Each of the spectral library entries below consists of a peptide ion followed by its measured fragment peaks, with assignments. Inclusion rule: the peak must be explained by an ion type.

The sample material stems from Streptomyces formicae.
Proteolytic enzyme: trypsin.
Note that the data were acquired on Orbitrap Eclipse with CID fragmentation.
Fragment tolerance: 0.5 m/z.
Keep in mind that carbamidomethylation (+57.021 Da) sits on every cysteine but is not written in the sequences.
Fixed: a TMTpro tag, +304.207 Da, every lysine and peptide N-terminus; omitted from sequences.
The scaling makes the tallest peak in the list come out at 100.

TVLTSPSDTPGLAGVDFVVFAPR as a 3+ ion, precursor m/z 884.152
272.14 10 y2+
343.20 32 y3+
490.27 30 y4+
491.24 10 y4+ iso1
589.40 38 y5+
590.27 12 y5+ iso1
603.87 25 b9++
618.41 12 b3+
719.49 19 b4+
723.40 38 y14++
737.37 22 b12++
763.90 8 b13-H2O++
772.87 21 b13++
773.60 47 y15++
801.93 14 b14++
806.55 35 b5+
807.50 15 b5+ iso1
835.44 13 y7+
851.46 20 b15++
950.52 24 y8+
982.41 26 b17++
1031.53 25 b18++ or y9-H2O+
1049.57 10 y9+
1081.58 79 b19++
1105.61 12 b8+
1106.63 56 y10+
1107.65 42 y10+ iso1
1154.60 31 b20++
1177.60 25 y11+
1190.49 100 b21++
1206.70 45 b9+
1207.72 42 b9+ iso1
1444.77 14 y14+
Match confidence: 99%

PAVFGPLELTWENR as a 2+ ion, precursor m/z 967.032
473.31 75 b2+
544.39 27 a3+
572.41 100 b3+
573.36 36 b3+ iso1
705.27 15 y5+
719.46 57 b4+
776.47 37 b5+
777.55 15 b5+ iso1
818.47 36 y6+
845.51 25 a6+
930.36 19 y7-NH3+
1115.65 40 b8+
1116.57 33 b8+ iso1
1157.59 30 y9+
1214.67 68 y10+
1228.87 18 b9+
1361.71 75 y11+
1460.90 17 y12+
Match confidence: 99%

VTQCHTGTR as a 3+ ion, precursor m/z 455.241
175.16 2 y1+
286.22 5 y5++
333.15 9 y3+
397.21 3 b4++
404.28 9 b1+
405.36 2 b1+ iso1
434.23 100 y4+
449.35 84 p-H2O+++
505.37 6 b2+
516.27 6 b6++
571.34 12 y5+
572.28 3 y5+ iso1
605.42 11 a3+
633.47 9 b3+
634.46 2 b3+ iso1
731.31 6 y6+
793.47 7 b4+
Match confidence: 99%

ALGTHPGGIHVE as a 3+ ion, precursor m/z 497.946
247.13 14 y2+
354.67 19 y7++
384.20 7 y3+
392.77 54 b5++
416.03 100 b10+++
448.97 50 b11+++
489.40 15 b2+ or b8-H2O++
492.06 35 p-H2O+++
546.39 5 b3+
554.82 18 b9++
623.38 91 b10++
647.41 22 b4+
690.32 5 y7-H2O+
708.39 61 y7+
709.33 12 y7+ iso1
784.44 10 b5+
Match confidence: 99%